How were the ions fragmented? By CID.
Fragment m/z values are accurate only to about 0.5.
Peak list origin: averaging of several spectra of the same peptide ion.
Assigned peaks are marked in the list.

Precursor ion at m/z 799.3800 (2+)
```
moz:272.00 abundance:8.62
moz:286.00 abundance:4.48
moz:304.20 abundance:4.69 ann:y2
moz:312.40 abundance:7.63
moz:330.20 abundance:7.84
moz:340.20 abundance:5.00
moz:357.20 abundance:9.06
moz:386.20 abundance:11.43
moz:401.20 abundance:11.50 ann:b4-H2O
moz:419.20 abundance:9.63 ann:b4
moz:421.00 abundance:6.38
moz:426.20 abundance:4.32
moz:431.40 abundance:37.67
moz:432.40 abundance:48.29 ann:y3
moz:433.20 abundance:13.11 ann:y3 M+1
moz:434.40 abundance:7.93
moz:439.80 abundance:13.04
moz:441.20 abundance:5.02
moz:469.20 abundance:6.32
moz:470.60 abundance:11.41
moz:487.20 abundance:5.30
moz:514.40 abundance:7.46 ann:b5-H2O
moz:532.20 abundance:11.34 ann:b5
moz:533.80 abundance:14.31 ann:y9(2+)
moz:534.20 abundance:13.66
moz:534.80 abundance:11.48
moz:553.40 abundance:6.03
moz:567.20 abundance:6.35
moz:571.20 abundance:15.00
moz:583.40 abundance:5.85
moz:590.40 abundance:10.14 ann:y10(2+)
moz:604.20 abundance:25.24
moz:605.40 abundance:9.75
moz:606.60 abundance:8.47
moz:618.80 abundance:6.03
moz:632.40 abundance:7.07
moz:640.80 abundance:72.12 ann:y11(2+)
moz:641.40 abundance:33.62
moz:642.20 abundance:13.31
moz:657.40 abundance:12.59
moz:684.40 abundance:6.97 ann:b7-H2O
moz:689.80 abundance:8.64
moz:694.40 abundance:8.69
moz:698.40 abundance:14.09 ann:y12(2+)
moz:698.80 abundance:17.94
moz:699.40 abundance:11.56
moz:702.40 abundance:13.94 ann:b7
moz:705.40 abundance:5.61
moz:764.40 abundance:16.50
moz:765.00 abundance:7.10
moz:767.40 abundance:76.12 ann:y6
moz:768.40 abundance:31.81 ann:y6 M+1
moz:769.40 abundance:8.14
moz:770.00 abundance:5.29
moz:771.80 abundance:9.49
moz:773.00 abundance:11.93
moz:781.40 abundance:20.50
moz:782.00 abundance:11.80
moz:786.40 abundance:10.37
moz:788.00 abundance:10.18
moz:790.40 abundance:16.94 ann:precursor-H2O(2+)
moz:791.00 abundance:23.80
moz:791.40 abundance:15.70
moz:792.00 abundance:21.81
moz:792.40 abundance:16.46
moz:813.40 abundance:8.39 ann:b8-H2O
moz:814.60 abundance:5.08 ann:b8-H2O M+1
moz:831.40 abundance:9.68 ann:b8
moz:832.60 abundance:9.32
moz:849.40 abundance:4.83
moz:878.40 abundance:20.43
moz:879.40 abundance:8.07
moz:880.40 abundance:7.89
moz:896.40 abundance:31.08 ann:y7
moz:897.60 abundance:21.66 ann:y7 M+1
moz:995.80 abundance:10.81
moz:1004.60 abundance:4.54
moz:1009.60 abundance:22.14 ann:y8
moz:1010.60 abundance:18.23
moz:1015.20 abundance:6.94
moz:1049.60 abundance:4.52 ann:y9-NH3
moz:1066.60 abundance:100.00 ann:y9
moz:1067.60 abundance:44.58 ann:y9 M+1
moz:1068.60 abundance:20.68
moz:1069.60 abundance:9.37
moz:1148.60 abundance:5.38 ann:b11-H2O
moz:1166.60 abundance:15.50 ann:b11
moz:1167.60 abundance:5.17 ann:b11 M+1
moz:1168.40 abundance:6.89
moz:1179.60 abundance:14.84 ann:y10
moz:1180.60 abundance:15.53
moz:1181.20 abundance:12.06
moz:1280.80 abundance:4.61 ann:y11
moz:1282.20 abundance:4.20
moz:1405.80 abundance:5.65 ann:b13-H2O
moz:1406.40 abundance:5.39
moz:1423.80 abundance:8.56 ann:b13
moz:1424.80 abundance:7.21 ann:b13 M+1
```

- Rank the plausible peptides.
  AMDTLGLEYGDKER, secure, 99%

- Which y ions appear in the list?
  y2, y3, y6, y7, y8, y9, y10, y11 and y12.

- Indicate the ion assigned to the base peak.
  The peak at m/z 1066.60 comes from y9, that is, the last 9 residues (GLEYGDKER), charge 1+.